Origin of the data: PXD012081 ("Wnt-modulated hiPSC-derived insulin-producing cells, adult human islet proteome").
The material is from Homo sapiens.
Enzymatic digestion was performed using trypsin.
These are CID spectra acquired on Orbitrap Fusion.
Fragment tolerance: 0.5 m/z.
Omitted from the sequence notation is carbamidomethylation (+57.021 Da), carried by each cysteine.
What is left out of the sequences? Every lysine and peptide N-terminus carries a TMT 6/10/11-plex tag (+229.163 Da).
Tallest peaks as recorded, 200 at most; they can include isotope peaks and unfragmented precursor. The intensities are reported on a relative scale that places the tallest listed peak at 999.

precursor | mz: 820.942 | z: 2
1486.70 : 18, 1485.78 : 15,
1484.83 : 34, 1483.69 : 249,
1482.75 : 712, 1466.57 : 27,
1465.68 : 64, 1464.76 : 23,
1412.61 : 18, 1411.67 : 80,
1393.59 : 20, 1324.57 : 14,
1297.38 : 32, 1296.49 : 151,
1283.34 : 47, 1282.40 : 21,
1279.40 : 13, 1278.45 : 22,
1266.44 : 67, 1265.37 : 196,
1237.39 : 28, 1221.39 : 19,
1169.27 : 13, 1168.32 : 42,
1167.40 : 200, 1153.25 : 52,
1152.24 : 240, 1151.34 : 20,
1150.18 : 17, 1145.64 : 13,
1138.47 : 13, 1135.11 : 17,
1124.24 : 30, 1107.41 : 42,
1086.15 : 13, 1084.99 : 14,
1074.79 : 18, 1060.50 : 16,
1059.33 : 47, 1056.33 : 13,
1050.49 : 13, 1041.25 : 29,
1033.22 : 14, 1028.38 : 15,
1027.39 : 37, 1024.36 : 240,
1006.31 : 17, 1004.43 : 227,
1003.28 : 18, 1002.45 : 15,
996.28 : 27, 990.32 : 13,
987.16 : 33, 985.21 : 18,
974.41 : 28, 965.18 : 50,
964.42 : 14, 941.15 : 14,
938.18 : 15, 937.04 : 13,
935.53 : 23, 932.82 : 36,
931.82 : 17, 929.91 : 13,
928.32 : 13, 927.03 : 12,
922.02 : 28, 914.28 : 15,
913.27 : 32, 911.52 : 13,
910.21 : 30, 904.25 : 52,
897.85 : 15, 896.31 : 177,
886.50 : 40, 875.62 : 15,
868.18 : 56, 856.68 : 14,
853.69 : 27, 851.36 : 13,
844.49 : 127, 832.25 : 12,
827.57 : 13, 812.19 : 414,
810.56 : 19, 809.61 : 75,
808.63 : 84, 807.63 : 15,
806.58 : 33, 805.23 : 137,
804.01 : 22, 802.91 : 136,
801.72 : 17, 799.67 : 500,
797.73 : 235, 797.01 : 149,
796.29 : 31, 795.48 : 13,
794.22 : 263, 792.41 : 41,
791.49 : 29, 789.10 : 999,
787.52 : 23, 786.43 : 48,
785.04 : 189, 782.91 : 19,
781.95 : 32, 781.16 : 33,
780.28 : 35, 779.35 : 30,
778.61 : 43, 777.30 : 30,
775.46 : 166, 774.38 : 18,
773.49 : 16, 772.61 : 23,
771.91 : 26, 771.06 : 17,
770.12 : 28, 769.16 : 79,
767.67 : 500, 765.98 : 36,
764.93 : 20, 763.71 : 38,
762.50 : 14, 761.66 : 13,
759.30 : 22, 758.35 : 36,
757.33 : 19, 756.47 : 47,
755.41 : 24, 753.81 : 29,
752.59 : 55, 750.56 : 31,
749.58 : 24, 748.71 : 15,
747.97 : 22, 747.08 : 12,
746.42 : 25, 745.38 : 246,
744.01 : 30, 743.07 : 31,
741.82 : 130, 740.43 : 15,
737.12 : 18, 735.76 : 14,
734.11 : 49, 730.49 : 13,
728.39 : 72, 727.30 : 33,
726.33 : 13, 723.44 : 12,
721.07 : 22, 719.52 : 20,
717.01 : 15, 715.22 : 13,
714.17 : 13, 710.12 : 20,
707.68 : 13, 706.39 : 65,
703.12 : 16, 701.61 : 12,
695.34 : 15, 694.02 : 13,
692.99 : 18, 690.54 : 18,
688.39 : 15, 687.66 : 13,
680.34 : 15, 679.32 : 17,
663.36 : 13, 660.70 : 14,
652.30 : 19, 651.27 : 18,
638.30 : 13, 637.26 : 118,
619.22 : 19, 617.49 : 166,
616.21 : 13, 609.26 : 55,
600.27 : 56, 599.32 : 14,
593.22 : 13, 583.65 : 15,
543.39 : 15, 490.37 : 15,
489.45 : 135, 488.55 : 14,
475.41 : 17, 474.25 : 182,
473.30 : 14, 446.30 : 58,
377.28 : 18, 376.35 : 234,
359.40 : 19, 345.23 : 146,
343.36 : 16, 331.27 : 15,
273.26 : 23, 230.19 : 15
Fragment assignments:
812.19 parent-H2O^2
745.38 y_4
1152.24 b_7
1024.36 b_6
376.35 y_1
1004.43 y_6
1167.40 y_7
1265.37 b_8
474.25 b_2
896.31 b_5
617.49 y_3
1296.49 y_8
797.01 b_4
345.23 b_1
489.45 y_2
844.49 y_5
637.26 b_3
728.39 y_4-NH3
1266.44 b_8 13C
446.30 a_2
600.27 y_3-NH3
609.26 a_3
1153.25 b_7 13C
1168.32 y_7 13C
1297.38 y_8 13C
779.35 b_4-H2O
746.42 y_4 13C
377.28 y_1 13C
475.41 b_2 13C
490.37 y_2 13C
638.30 b_3 13C
Best hit: DEYCVQQLK
Chance of being right: 99%
Not ruled out: none
Modified residues: only the fixed ones
Monoisotopic mass: 1639.8645 Da
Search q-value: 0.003
Precursor neutral mass: 1639.869 Da
Specificity: one end was not made by the enzyme